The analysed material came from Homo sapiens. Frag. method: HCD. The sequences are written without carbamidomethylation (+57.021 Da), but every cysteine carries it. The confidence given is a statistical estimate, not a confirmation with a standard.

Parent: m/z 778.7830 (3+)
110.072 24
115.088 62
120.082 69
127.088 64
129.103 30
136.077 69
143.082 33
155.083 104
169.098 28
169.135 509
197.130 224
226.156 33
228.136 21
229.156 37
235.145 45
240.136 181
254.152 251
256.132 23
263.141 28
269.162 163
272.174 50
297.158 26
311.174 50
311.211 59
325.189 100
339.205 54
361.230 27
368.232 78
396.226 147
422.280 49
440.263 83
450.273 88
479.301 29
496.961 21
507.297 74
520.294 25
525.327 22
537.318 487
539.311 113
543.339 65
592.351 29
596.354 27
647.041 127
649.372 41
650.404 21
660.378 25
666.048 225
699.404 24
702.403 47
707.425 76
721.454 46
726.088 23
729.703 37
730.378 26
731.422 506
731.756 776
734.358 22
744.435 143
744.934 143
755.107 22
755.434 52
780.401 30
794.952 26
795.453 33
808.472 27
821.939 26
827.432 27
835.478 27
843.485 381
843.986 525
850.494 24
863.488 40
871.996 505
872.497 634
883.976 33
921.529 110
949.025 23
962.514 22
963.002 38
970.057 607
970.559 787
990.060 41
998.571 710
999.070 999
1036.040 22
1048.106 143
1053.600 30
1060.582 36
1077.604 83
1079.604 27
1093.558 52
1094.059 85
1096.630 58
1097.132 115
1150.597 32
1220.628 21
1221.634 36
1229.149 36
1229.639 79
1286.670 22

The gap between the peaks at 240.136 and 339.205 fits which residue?
Here the gap is 99.069, a match for valine (V) with its residue mass of 99.068.

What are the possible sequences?
AAPVGPVGPTPTVLPMGAPVPRPR
Confidence in the match: 99%

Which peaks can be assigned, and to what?
115.09: a2, 143.08: b2, 240.14: b3, 254.15: int(PVG), 256.13: int(GPT), 272.17: y2, 311.17: int(GPVG), 311.21: a4, 325.19: int(APVG), 339.21: b4, 361.23: y6++, 368.23: a5, 396.23: b5, 450.27: int(PVGPV), 507.30: int(PVGPVG), 525.33: y4, 539.31: y10++, 592.35: b7, 649.37: b8, 721.45: y6, 731.42: y22+++, 731.76: y22+++ M+1, 744.44: y14++, 744.93: y14++ M+1, 794.95: y15++, 795.45: y15++ M+1, 843.49: y16++, 843.99: y16++ M+1, 863.49: y17-NH3++, 872.00: y17++, 872.50: y17++ M+1, 921.53: y18++, 970.06: y19++, 970.56: y19++ M+1, 990.06: y20-NH3++, 998.57: y20++, 999.07: y20++ M+1, 1048.11: y21++, 1060.58: y10-NH3, 1077.60: y10, 1096.63: y22++, 1097.13: y22++ M+1